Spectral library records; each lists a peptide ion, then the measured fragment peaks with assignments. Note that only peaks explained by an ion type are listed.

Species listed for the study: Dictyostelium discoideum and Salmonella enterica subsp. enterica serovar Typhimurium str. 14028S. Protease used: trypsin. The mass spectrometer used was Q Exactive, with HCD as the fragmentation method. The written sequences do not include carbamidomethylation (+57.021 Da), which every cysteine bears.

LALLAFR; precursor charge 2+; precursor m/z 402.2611
(120.081 9%) Imm-F;
(157.133 58%) a2;
(175.118 42%) y1;
(185.128 62%) b2;
(199.180 20%) int LL-CO;
(227.175 7%) int LL;
(298.212 9%) b3;
(305.161 7%) y2-NH3;
(322.185 6%) y2;
(393.222 56%) y3;
(489.276 6%) y4-NH3;
(506.305 73%) y4;
(619.390 100%) y5;
(690.426 58%) y6
Confidence: very high

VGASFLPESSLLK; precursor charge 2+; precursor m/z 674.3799
(120.080 71%) Imm-F;
(129.102 11%) a2;
(130.086 6%) y1-NH3;
(147.112 11%) y1;
(157.096 34%) b2;
(159.077 4%) int AS;
(173.128 10%) int SL-CO;
(183.112 11%) int SL-H2O;
(200.139 5%) a3;
(201.123 12%) int SL;
(216.098 4%) int GAS;
(228.133 12%) b3;
(235.106 6%) int SF;
(260.197 4%) y2;
(297.155 5%) b4-H2O;
(315.166 5%) b4;
(330.178 5%) y6-NH3++;
(401.164 4%) int PESS;
(514.247 10%) int PESSL;
(547.334 11%) y5;
(627.333 5%) int PESSLL;
(773.437 100%) y7;
(886.521 28%) y8;
(1033.583 18%) y9;
(1120.608 12%) y10;
(1248.662 4%) y12
Confidence: very high

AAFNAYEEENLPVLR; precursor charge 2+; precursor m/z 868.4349
(115.086 5%) a2;
(120.080 83%) Imm-F;
(136.075 27%) Imm-Y;
(143.081 13%) b2;
(158.092 6%) y1-NH3;
(169.133 3%) int PV-CO;
(175.118 28%) y1;
(186.086 6%) int NA;
(197.127 3%) int PV;
(262.117 32%) int FN;
(288.202 12%) y2;
(290.147 6%) b3;
(333.155 24%) int AFN;
(349.148 4%) int NAY;
(387.165 4%) b4-NH3;
(404.190 20%) b4;
(447.236 6%) a5;
(458.200 16%) b5-NH3;
(467.299 5%) y4-NH3;
(475.227 25%) b5;
(484.322 91%) y4;
(597.402 16%) y5;
(621.264 5%) b6-NH3;
(638.291 4%) b6;
(711.450 42%) y6;
(822.471 3%) y7-H2O;
(840.487 37%) y7;
(951.524 3%) y8-H2O;
(969.533 56%) y8;
(1080.551 14%) y9-H2O;
(1098.571 90%) y9;
(1261.637 100%) y10;
(1332.671 34%) y11
Confidence: very high